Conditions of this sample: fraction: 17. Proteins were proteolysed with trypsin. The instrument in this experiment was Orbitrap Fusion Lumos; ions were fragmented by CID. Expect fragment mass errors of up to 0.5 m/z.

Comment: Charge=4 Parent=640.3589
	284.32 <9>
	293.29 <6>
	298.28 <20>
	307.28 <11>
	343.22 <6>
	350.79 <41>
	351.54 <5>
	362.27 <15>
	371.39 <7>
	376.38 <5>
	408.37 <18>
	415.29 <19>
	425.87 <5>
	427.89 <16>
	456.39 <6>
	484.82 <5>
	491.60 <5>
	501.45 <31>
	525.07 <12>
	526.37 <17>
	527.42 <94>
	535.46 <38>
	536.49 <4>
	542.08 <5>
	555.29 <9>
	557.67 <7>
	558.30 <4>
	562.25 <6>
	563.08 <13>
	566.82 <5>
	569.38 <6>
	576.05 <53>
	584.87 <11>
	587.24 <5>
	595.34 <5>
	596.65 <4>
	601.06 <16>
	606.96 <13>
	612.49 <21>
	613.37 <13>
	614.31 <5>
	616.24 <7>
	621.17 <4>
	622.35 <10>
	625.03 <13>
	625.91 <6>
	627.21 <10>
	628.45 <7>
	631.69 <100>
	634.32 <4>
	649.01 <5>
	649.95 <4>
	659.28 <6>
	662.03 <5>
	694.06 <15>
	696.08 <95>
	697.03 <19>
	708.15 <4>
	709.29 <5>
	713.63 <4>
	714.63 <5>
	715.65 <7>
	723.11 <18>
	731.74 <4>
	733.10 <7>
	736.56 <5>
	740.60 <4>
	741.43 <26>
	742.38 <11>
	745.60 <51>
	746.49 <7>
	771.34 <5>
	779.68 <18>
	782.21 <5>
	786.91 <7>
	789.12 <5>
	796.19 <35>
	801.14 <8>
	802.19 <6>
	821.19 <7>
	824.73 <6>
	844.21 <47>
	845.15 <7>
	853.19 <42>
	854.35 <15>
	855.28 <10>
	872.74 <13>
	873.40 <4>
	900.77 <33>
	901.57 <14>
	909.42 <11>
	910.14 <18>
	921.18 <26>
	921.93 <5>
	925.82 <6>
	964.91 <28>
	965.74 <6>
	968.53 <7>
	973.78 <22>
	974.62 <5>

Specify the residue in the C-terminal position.
Arginine, written R.

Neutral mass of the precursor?
2557.406 Da; that is (m/z − 1.00728) times 4.

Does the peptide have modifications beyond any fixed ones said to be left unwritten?
Yes, the peptide has a TMT 6/10/11-plex tag on the N-terminus and a TMT 6/10/11-plex tag on K17.

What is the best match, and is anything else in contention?
[TMT6plex]-ANPTQLNTVEFLWDPAK[TMT6plex]R
Match confidence: 99%
Next best: none found

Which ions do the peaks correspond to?
350.79: y4(2+)
408.37: y5(2+)
415.29: b2
501.45: y6(2+)
535.46: b8(2+)
576.05: b9-H2O(2+)
584.87: b9(2+)
606.96: y13(3+)
631.69: y8(2+)
696.08: y9(2+)
723.11: b11(2+)
741.43: b5
742.38: b5+i
745.60: y10(2+)
779.68: b12(2+)
796.19: y11(2+)
853.19: y12(2+)
872.74: b13(2+)
909.42: y13(2+)
921.18: b14-H2O(2+)
968.53: b7
973.78: y14(2+)

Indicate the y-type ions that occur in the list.
y4, y5, y6, y8, y9, y10, y11, y12, y13 and y14.

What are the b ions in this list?
b2, b5, b7, b8, b9, b11, b12 and b13.

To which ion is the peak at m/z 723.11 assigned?
Ion: b11(2+). m/z: 723.11. Corresponds to the first 11 residues (ANPTQLNTVEF), charge 2+.

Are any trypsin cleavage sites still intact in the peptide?
1: after K17.